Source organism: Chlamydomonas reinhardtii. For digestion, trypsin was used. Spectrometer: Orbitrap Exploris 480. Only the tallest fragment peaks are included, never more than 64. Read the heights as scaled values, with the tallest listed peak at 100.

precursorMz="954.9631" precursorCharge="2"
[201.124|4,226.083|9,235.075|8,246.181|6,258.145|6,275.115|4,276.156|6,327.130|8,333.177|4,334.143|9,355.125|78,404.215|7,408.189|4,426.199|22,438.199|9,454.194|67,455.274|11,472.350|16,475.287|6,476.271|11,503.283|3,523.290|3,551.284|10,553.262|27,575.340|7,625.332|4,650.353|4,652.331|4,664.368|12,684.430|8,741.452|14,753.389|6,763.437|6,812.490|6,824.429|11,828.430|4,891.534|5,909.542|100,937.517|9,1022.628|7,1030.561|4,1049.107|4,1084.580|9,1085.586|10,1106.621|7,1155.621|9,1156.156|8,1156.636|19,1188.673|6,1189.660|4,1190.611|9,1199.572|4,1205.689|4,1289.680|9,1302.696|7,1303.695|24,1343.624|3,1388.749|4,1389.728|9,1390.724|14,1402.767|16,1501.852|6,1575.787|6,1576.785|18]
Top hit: M[+15.9949]SVGESFAFLAQSSYIR
Confidence in the match: highly likely
Mass error: +1.5 ppm | Intensity explained: 14% | Bond coverage: 10 of 16 | Source protein: ADP,ATP carrier protein (CHLRE_08g358526v5, A8JID6) | Species: Chlamydomonas reinhardtii | Observed mass: 1907.912 Da | Order not fixed by the main ion series: M1-S2, G4-E5, S13-R17
Ions assigned:
[201.124|4 unknown,226.083|9 unknown,235.075|8 b2,246.181|6 unknown,258.145|6 unknown,275.115|4 unknown,276.156|6 unknown,327.130|8 unknown,333.177|4 unknown,334.143|9 b3,355.125|78 unknown,404.215|7 unknown,408.189|4 unknown,426.199|22 unknown,438.199|9 unknown,454.194|67 unknown,455.274|11 unknown,472.350|16 unknown,475.287|6 unknown,476.271|11 unknown,503.283|3 unknown,523.290|3 unknown,551.284|10 unknown,553.262|27 unknown,575.340|7 unknown,625.332|4 y5,650.353|4 unknown,652.331|4 unknown,664.368|12 unknown,684.430|8 unknown,741.452|14 unknown,753.389|6 y6,763.437|6 unknown,812.490|6 unknown,824.429|11 y7,828.430|4 unknown,891.534|5 unknown,909.542|100 unknown,937.517|9 y8,1022.628|7 unknown,1030.561|4 unknown,1049.107|4 unknown,1084.580|9 y9,1085.586|10 y9 isotope,1106.621|7 unknown,1155.621|9 y10,1156.156|8 unknown,1156.636|19 unknown,1188.673|6 unknown,1189.660|4 unknown,1190.611|9 unknown,1199.572|4 unknown,1205.689|4 unknown,1289.680|9 unknown,1302.696|7 y11,1303.695|24 unknown,1343.624|3 unknown,1388.749|4 unknown,1389.728|9 y12,1390.724|14 y12 isotope,1402.767|16 unknown,1501.852|6 unknown,1575.787|6 y14,1576.785|18 unknown]